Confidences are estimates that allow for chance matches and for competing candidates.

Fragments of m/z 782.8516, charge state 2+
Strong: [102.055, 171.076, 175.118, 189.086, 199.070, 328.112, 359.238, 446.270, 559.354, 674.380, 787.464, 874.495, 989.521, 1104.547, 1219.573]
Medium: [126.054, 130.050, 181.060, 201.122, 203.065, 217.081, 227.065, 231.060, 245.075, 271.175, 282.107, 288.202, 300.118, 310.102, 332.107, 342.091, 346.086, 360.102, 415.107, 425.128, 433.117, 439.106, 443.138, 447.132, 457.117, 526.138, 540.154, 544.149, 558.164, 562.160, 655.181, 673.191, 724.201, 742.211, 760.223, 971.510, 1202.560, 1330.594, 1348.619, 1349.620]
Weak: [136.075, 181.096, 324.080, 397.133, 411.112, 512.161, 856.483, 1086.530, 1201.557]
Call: ESEDDDSLDISAIR
Probability: 99%
Modifications: none; Formula: C62H101N17O30; Precursor mass error: -0.9 ppm; Share of listed intensity explained: 82%; Neutral mass: 1563.689 Da
Fragment matches: 102.055 -> a1, 175.118 -> y1, 189.086 -> a2, 199.070 -> b2-H2O, 201.122 -> int SL, 203.065 -> int DS, 217.081 -> b2, 227.065 -> int ED-H2O, 231.060 -> int DD, 245.075 -> int ED, 271.175 -> y2-NH3, 288.202 -> y2, 328.112 -> b3-H2O, 332.107 -> int SED, 342.091 -> int EDD-H2O, 346.086 -> int DDD, 359.238 -> y3, 360.102 -> int EDD, 433.117 -> int DDDS, 443.138 -> b4-H2O, 446.270 -> y4, 447.132 -> int SEDD, 558.164 -> b5-H2O, 559.354 -> y5, 673.191 -> b6-H2O, 674.380 -> y6, 760.223 -> b7-H2O, 787.464 -> y7, 856.483 -> y8-H2O, 874.495 -> y8, 971.510 -> y9-H2O, 989.521 -> y9, 1086.530 -> y10-H2O, 1104.547 -> y10, 1201.557 -> y11-H2O, 1202.560 -> y11-H2O M+1, 1219.573 -> y11, 1330.594 -> y12-H2O, 1348.619 -> y12, 1349.620 -> y12 M+1

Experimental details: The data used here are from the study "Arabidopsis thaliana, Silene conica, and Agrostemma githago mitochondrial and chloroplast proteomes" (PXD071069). The study asks how loss of mitochondrial tRNA and ribosomal protein genes has reshaped the mitochondrial translation machinery, by comparing proteomes of purified mitochondria, purified chloroplasts and total leaf tissue across flowering plants with different mitochondrial gene content. Two biological replicates were taken per species and sample type. This subset holds the Arabidopsis thaliana purified chloroplast replicates. Experimental condition: organism: Arabidopsis thaliana; strain: Col-0; material: purified chloroplasts from rosette leaves; time: about 9 weeks after sowing; medium: potting mix, short day (10 h light); extract: PreOmics iST lysis, S-trap tryptic digest. The proteins had been digested by trypsin. Fragment spectra were generated by HCD and measured on Q Exactive HF.